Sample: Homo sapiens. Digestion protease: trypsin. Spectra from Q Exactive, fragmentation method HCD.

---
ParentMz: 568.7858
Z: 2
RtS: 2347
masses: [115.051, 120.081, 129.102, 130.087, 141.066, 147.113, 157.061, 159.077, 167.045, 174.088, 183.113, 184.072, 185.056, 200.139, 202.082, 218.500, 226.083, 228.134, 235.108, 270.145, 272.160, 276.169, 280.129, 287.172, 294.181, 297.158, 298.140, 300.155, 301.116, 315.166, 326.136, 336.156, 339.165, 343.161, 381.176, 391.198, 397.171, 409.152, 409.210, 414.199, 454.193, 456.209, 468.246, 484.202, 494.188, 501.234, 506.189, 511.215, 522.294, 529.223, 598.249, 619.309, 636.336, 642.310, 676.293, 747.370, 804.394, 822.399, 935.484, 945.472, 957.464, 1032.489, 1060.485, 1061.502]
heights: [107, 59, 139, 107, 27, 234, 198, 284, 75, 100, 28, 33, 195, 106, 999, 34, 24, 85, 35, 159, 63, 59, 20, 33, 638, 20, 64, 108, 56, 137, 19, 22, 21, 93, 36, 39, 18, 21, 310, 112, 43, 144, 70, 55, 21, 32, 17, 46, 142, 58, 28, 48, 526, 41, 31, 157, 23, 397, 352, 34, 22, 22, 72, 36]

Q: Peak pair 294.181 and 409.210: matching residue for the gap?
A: Gap: 115.029 | Match: aspartate (D) | Residue mass: 115.027

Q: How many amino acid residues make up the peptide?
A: Number of residues: 9.

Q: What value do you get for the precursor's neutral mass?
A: With 1.00728 as the proton mass, (m/z − 1.00728) × 2 = 1135.557 Da.

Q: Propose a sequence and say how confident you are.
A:
* SNLE[+57.0215]NIDFK [90%]

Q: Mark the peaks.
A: imm(F) at 120.081, y(1)-H2O+ at 129.102, y(1)-NH3+ at 130.087, y(1)+ at 147.113, a(2)+ at 174.088, b(2)-H2O+ at 184.072, b(2)-NH3+ at 185.056, int NL-CO at 200.139, b(2)+ at 202.082, int NL at 228.134, int LE[+57.0215]-CO at 272.160, y(2)-H2O+ at 276.169, a(3)+ at 287.172, y(2)+ at 294.181, b(3)-H2O+ at 297.158, b(3)-NH3+ at 298.140, int LE[+57.0215] at 300.155, int E[+57.0215]N at 301.116, b(3)+ at 315.166, int NID at 343.161, y(3)-H2O+ at 391.198, y(3)+ at 409.210, int NLE[+57.0215] at 414.199, y(7)++ at 468.246, b(4)-NH3+ at 484.202, b(4)+ at 501.234, y(4)+ at 522.294, int E[+57.0215]NID at 529.223, b(5)-NH3+ at 598.249, y(5)-NH3+ at 619.309, y(5)+ at 636.336, y(6)-H2O+ at 804.394, y(6)+ at 822.399, y(7)+ at 935.484

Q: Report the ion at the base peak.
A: The peak at m/z 202.082 is the ion b(2)+, which here means the first 2 residues (SN), charge 1+.

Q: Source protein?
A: Adenylosuccinate lyase (ADSL, P30566), residues 67 to 75.